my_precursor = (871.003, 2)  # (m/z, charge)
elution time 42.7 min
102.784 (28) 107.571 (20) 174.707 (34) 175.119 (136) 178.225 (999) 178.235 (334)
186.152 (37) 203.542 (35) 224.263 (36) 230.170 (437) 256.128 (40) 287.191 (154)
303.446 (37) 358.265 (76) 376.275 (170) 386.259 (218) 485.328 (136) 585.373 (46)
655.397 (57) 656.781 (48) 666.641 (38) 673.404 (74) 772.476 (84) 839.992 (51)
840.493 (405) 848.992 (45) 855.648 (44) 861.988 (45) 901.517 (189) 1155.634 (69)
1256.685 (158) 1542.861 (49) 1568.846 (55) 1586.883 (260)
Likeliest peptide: [TMT6plex]-GVVTSVEPGTPTVLR - 99%
PTMs: a TMT 6/10/11-plex tag on the N-terminus
Calculated monoisotopic mass: 1739.9984 Da
Bond coverage: 9 of 14
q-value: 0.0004
Protein: Nuclear receptor co-repressor 2 (Ncor2, A0A0G2JU91)
Residues: 1880-1894
Species: Rattus norvegicus
Precursor neutral mass: 1739.991 Da
Order not fixed by the main ion series: P8-T10, P11-L14
Labelled peaks: y1 at 175.119; y5 at 585.373; y8 at 840.493; y11 at 1155.634; y12 at 1256.685; b1 at 287.191; b2 at 386.259; b3 at 485.328; b5 at 673.404; b6 at 772.476; b7 at 901.517; b5-H2O at 655.397; a2 at 358.265; internal PGT at 256.128; tag ion at 230.170

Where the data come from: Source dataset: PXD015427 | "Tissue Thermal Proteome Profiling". The sample originates from Rattus norvegicus. Heated tissue or blood lysates processed with modified SP3, trypsin digestion, TMT10 labelling; shotgun LC-MS/MS on Q Exactive and Orbitrap Fusion Lumos. Cleavage enzyme: trypsin. Acquired with HCD fragmentation.